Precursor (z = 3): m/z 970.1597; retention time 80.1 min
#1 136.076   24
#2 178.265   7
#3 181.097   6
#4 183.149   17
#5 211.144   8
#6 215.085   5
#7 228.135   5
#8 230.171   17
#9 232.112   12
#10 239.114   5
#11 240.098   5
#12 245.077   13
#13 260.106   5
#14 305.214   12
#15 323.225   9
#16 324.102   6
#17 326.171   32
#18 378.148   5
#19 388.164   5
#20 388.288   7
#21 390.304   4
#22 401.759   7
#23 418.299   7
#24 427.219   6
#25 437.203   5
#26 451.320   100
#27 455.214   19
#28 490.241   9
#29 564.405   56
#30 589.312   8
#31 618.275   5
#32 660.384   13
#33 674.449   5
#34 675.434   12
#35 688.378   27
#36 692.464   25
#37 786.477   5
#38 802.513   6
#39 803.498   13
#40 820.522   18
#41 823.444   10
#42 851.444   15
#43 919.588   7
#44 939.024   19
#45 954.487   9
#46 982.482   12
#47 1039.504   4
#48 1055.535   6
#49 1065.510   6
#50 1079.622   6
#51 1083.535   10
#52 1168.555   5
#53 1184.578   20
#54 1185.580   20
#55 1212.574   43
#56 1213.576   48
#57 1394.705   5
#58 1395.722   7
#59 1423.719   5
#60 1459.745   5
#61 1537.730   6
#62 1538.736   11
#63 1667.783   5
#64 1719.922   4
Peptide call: RGFEVVYMTEPIDEYC[+57.0215]VQQLK[+304.2071]
ID confidence: 0.99
PTMs: carbamidomethylation on C16 and a TMTpro tag on K21
Formula: C124[13C]7H203N29[15N]2O39S2
Calculated mass: 2907.4471 Da
Mass error: +3.5 ppm
Bond coverage: 14 of 20
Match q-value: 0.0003
Source protein: Heat shock protein HSP 90-beta (Hsp90ab1, P11499)
Position in protein: 506-526
Peak assignments:
#1 136.076   24 [immonium Y]
#2 178.265   7 [none]
#3 181.097   6 [none]
#4 183.149   17 [int(PI-CO)]
#5 211.144   8 [int(PI)]
#6 215.085   5 [none]
#7 228.135   5 [int(VQ)]
#8 230.171   17 [none]
#9 232.112   12 [int(C[+57.0215]V-CO)]
#10 239.114   5 [none]
#11 240.098   5 [none]
#12 245.077   13 [int(DE)]
#13 260.106   5 [int(C[+57.0215]V)]
#14 305.214   12 [tag ion]
#15 323.225   9 [none]
#16 324.102   6 [int(YC[+57.0215])]
#17 326.171   32 [int(PID)]
#18 378.148   5 [none]
#19 388.164   5 [int(C[+57.0215]VQ)]
#20 388.288   7 [none]
#21 390.304   4 [none]
#22 401.759   7 [none]
#23 418.299   7 [none]
#24 427.219   6 [none]
#25 437.203   5 [none]
#26 451.320   100 [y1+]
#27 455.214   19 [int(EPID)]
#28 490.241   9 [b4+]
#29 564.405   56 [y2+]
#30 589.312   8 [b5+]
#31 618.275   5 [int(PIDEY)]
#32 660.384   13 [a6+]
#33 674.449   5 [y3-H2O+]
#34 675.434   12 [y3-NH3+]
#35 688.378   27 [b6+]
#36 692.464   25 [y3+]
#37 786.477   5 [none]
#38 802.513   6 [y4-H2O+]
#39 803.498   13 [y4-NH3+]
#40 820.522   18 [y4+]
#41 823.444   10 [a7+]
#42 851.444   15 [b7+]
#43 919.588   7 [y5+]
#44 939.024   19 [none]
#45 954.487   9 [a8+]
#46 982.482   12 [b8+]
#47 1039.504   4 [none]
#48 1055.535   6 [a9+]
#49 1065.510   6 [b9-H2O+]
#50 1079.622   6 [y6+]
#51 1083.535   10 [b9+]
#52 1168.555   5 [none]
#53 1184.578   20 [a10+]
#54 1185.580   20 [a10+ M+1]
#55 1212.574   43 [b10+]
#56 1213.576   48 [b10+ M+1]
#57 1394.705   5 [none]
#58 1395.722   7 [none]
#59 1423.719   5 [none]
#60 1459.745   5 [none]
#61 1537.730   6 [b13+]
#62 1538.736   11 [b13+ M+1]
#63 1667.783   5 [none]
#64 1719.922   4 [none]

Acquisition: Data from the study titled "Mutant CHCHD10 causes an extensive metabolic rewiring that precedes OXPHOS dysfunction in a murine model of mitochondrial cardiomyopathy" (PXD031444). This one is from Mus musculus. Conditions of this sample: material: heart. The digesting enzyme was trypsin. MS instrument: Orbitrap Fusion Lumos | fragmentation: HCD.